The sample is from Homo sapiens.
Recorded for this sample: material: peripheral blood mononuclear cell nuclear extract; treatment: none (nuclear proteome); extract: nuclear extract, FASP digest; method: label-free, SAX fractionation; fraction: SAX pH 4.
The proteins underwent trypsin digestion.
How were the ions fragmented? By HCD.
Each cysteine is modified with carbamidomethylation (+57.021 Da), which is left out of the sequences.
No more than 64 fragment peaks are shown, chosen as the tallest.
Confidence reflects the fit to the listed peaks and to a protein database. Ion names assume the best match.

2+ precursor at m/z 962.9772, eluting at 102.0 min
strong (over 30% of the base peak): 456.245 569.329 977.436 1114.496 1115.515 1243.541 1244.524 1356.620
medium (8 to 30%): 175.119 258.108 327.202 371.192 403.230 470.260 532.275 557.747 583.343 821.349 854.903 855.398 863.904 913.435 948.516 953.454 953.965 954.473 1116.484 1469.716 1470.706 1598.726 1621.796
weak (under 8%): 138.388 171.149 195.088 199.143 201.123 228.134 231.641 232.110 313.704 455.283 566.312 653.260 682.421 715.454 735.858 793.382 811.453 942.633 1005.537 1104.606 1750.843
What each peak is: 175.12 is y1, 403.23 is y3, 532.28 is y4, 821.35 is y6, 977.44 is y8, 1114.50 is y9, 557.75 is y9(2+), 1243.54 is y10, 1356.62 is y11, 1469.72 is y12, 1598.73 is y13, 863.90 is y14(2+), 913.44 is y15(2+), 199.14 is b2, 327.20 is b3, 456.25 is b4, 569.33 is b5, 682.42 is b6, 811.45 is b7, 948.52 is b8, 1005.54 is b9, 1104.61 is b10, 1621.80 is b14, 1750.84 is b15, 854.90 is y14-H2O(2+), 855.40 is y14-NH3(2+), 171.15 is a2, 953.97 is precursor-H2O(2+), 954.47 is precursor-NH3(2+), 195.09 is internal-HG, 228.13 is internal-VQ, 258.11 is internal-QE, 371.19 is internal-QEL, 470.26 is internal-VQEL
Candidates: {"VVQELLEHGVCEEVER": "99%"}
Modified residues: only the fixed ones
Formula: C81H133N23O29S
Mass error: +2.0 ppm
Bond coverage: 14 of 15
Protein: DNA-directed DNA/RNA polymerase mu (POLM, Q9NP87)
Neutral mass: 1923.940 Da
Residues the ladder does not order: C11-E12